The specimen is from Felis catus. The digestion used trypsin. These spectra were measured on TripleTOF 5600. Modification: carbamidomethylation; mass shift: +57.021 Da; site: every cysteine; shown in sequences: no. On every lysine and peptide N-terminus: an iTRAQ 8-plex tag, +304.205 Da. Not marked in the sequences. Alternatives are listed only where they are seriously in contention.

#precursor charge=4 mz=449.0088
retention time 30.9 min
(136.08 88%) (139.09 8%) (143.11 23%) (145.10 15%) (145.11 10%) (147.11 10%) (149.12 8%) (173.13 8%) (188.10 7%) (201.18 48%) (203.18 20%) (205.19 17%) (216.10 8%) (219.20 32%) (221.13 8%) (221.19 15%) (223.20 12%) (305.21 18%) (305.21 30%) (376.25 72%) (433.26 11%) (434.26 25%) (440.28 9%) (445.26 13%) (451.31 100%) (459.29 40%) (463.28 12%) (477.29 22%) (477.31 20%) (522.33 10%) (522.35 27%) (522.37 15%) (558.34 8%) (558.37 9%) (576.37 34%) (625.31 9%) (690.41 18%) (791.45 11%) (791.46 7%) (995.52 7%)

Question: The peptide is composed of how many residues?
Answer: The peptide is 11 residues long.

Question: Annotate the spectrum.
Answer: 451.31: y1 +K | 522.35: y2 +A | 376.25: b1 +A | 477.29: b2 +T | 576.37: b3 +V | 690.41: b4 +N | 791.46: b5 +T | 459.29: b2-H2O | 558.34: b3-H2O | 136.08: imm(Y) | 305.21: tag ion

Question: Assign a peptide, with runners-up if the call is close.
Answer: ATVNTFGYIAK 90%

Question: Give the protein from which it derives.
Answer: Splicing factor 3b subunit 1 (SF3B1, A0ABI7YAB4), residues 1090 to 1100.

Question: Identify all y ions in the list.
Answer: y1 and y2.

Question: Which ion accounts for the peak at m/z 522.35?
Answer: The peak at m/z 522.35 is y2: the last 2 residues (AK), charge 1+.